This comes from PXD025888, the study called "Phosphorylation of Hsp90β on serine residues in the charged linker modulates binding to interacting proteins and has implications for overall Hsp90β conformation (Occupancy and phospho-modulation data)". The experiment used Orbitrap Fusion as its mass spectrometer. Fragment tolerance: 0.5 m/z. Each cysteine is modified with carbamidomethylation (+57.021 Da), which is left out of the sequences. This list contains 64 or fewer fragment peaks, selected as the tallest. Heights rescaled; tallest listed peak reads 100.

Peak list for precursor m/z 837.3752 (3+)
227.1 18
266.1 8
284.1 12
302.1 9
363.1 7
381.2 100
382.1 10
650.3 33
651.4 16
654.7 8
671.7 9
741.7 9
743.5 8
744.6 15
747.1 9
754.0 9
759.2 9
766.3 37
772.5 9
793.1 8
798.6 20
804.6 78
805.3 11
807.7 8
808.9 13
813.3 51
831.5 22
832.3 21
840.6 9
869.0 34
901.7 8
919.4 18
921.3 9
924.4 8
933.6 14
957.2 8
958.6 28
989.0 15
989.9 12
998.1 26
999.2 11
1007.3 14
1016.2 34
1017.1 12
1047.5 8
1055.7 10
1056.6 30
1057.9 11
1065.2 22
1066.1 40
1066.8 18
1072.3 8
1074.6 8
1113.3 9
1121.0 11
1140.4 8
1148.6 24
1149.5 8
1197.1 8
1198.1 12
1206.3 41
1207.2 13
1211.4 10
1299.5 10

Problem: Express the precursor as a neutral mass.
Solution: From (m/z − 1.00728) × 3 we get 2509.104 Da.

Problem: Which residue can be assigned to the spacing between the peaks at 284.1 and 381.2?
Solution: The match is proline (P): gap 97.1, residue mass 97.1.

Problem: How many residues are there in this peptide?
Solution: 22 residues in total.

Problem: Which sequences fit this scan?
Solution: VDGEDEEGK(+8.01)EDGR(+10.01)EEGK(+8.01)EDPEK(+8.01) (confident)

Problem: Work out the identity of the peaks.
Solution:
mz,ion
284.1,y2 +EK(+8.01)
381.2,y3 +P
1299.5,y11
650.3,y11 2+
772.5,y13 2+ +ED
840.6,y14 2+ +K(+8.01)
869.0,y15 2+ +G
933.6,y16 2+ +E
998.1,y17 2+ +E
1055.7,y18 2+ +D
1148.6,y20 2+ +GE
766.3,y20 3+
1206.3,y21 2+ +D
804.6,y21 3+
1211.4,b11
266.1,y2-H2O
363.1,y3-H2O
743.5,y6-H2O
924.4,y16-H2O 2+
813.3,b8-H2O
1056.6,b19-H2O 2+
382.1,y3 isotope

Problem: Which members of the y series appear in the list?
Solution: y2, y3, y11, y13, y14, y15, y16, y17, y18, y20 and y21.

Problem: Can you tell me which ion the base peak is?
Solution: The ion at m/z 381.2 is y3, corresponding to the last 3 residues (PEK), charge 1+.

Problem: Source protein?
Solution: A-kinase anchor protein 8-like (AKAP8L, Q9ULX6), residues 328 to 349.